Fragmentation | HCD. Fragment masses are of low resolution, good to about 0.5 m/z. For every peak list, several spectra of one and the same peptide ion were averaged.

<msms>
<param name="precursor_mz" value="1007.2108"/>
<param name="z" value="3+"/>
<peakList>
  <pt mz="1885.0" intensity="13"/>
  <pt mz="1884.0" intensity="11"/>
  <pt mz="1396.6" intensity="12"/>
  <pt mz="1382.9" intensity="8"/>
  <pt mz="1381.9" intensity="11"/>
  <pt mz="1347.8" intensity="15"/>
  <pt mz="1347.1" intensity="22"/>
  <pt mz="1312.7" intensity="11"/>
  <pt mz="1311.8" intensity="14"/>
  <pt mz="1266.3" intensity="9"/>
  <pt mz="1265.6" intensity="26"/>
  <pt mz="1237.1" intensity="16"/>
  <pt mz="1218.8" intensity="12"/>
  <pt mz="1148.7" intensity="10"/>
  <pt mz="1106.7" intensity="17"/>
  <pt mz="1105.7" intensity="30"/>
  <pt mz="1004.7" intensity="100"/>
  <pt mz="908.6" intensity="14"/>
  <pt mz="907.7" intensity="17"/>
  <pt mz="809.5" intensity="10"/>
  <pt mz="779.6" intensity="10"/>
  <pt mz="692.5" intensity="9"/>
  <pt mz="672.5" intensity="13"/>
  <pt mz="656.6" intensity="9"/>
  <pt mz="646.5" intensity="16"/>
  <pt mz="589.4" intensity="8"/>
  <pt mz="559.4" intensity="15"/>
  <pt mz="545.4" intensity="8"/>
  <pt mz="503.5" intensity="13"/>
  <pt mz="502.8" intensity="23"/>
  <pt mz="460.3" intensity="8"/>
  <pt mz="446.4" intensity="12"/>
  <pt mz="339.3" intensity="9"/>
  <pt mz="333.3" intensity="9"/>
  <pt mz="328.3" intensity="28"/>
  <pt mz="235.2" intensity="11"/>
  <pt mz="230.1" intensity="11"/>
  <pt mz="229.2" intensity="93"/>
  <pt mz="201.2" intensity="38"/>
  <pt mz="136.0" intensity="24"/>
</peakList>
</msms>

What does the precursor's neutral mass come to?
From (m/z − 1.00728) × 3 we get 3018.611 Da.

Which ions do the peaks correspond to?
y(3) +SVK (333.3) | y(4) +L (446.4) | y(5) +V (545.4) | y(6) +F (692.5) | y(7) +S (779.6) | y(9) +GA (907.7) | y(10) +P (1004.7) | y(10)^2 (502.8) | y(11) +T (1105.7) | y(12) +L (1218.8) | y(13) +Y (1381.9) | y(17) (1884.0) | y(22)^2 (1237.1) | y(23)^2 +G (1265.6) | y(24)^2 +Y (1347.1) | y(25)^2 +V (1396.6) | b(2) +VE (229.2) | b(3) +V (328.3) | a(2) (201.2) | imm Y (136.0) | y(11) iso1 (1106.7) | y(13) iso1 (1382.9) | y(17) iso1 (1885.0)

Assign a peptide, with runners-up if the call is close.
* VEVYGPLQIHPEYIYLTPGASFVLSVK	firm, 99%

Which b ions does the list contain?
b2 and b3.